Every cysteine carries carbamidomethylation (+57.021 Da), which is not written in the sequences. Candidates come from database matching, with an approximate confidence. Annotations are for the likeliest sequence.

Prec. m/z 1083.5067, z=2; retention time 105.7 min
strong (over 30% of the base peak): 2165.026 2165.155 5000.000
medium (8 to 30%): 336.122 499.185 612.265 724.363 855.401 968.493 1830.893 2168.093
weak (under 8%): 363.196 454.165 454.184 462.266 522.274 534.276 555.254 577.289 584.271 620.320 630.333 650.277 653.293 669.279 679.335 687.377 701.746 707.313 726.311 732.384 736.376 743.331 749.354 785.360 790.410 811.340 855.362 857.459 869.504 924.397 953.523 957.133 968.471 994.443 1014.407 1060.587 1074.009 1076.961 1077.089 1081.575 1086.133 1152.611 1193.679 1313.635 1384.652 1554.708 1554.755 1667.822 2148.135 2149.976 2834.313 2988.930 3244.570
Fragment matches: 363.196 [y3 +TSR], 462.266 [y4 +V], 577.289 [y5 +D], 724.363 [y6 +F], 855.401 [y7 +M], 968.493 [y8 +I], 1081.575 [y9 +I], 1152.611 [y10 +A], 749.354 [y13^2+ +GQC], 1554.755 [y14 +G], 1667.822 [y15 +I], 1830.893 [y16 +Y], 336.122 [b3 +DGY], 499.185 [b4 +Y], 612.265 [b5 +I], 669.279 [b6 +G], 726.311 [b7 +G], 1014.407 [b9 +QC], 584.271 [a5]
Match: DGYYIGGQCAIIMFDVTSR
Confidence: confident, 99%
Formula: C95H144N24O30S2
Backbone bonds with an ion: 13 of 18
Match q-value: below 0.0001
Measured neutral mass: 2164.999 Da

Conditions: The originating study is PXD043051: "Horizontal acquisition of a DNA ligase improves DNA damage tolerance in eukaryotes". Sample source (organism): Adineta vaga. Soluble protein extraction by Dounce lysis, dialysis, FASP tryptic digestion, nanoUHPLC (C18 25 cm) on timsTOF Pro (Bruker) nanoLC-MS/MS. Sample conditions: material: whole animal soluble protein extract. Protease: trypsin. Acquisition was done on timsTOF Pro.